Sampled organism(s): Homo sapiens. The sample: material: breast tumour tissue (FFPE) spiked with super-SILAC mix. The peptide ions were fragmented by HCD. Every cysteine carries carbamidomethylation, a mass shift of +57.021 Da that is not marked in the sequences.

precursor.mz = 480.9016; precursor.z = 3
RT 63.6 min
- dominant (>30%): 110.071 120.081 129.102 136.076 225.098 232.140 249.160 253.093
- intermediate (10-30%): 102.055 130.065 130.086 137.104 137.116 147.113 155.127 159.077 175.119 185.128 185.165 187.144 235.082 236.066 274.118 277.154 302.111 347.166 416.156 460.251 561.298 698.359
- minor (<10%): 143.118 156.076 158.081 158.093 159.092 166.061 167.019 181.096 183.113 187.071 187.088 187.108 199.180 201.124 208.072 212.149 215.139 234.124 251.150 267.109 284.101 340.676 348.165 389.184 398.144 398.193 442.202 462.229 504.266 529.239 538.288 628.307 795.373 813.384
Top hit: DHYLVDHTLDGR [99%]
Mods: none
Elemental formula: C62H93N19O21
Calculated monoisotopic mass: 1439.6793 Da
Bond coverage: 10 of 11
From protein: Fatty acid synthase (FASN, P49327)
Protein's organism: Homo sapiens
Precursor neutral mass: 1439.683 Da
Peak labels:
110.071	H immonium
136.076	Y immonium
158.093	y1-NH3
175.119	y1
187.144	int. TL-CO
215.139	int. TL
225.098	a2
232.140	y2
235.082	b2-H2O
249.160	int. YL-CO
253.093	b2
277.154	int. YL
340.676	y6-H2O(2+)
347.166	y3
398.144	b3-H2O
398.193	y7-H2O(2+)
416.156	b3
460.251	y4
504.266	y9-H2O(2+)
529.239	b4
561.298	y5
628.307	b5
698.359	y6
795.373	y7-H2O
813.384	y7